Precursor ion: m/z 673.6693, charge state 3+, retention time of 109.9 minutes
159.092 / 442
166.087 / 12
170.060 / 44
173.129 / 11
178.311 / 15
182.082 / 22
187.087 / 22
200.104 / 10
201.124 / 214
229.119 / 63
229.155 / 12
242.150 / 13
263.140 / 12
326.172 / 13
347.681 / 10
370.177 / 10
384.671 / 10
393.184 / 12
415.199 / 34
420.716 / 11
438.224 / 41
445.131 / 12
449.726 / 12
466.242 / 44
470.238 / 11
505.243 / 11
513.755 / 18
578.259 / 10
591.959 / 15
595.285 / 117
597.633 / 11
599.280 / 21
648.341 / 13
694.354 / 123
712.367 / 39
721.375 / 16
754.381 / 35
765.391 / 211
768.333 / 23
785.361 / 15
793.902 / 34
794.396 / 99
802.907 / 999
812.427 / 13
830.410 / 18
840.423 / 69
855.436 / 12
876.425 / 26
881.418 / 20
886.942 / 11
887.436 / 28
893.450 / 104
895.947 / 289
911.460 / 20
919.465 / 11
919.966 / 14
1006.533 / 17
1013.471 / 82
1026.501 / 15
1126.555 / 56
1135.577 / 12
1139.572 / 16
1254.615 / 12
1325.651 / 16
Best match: DIWPTRDEIQAVERQY
Confidence in the match: 99%
Other contenders: none close
Modified residues: none
Molecular formula: C89H135N25O29
Theoretical neutral mass: 2017.9858 Da
Species: Homo sapiens
Measured neutral mass: 2017.986 Da
Termini: one end was not made by the enzyme
Order not shown by the fragments: D1-I2, T5-D7
Peak annotations: 182.082 is y1+, 466.242 is y3+, 595.285 is y4+, 694.354 is y5+, 347.681 is y5++, 765.391 is y6+, 893.450 is y7+, 1006.533 is y8+, 1135.577 is y9+, 754.381 is y12++, 802.907 is y13++, 895.947 is y14++, 597.633 is y14+++, 229.119 is b2+, 415.199 is b3+, 1013.471 is b8+, 1126.555 is b9+, 1254.615 is b10+, 1325.651 is b11+, 855.436 is b14++, 919.465 is b15++, 578.259 is y4-NH3+, 876.425 is y7-NH3+, 438.224 is y7-H2O++, 793.902 is y13-H2O++, 794.396 is y13-NH3++, 886.942 is y14-H2O++, 887.436 is y14-NH3++, 201.124 is a2+, 200.104 is QA internal, 242.150 is IQ internal, 470.238 is PTRD internal, 599.280 is PTRDE internal, 712.367 is PTRDEI internal, 159.092 is Imm-W, 919.966 is b15++ isotope

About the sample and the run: The sample was sourced from Homo sapiens. Recorded for this sample: method: Orbitrap Fusion Lumos, chymotrypsin digest, EThcD. Peptides were generated by digestion with chymotrypsin. These are HCD spectra.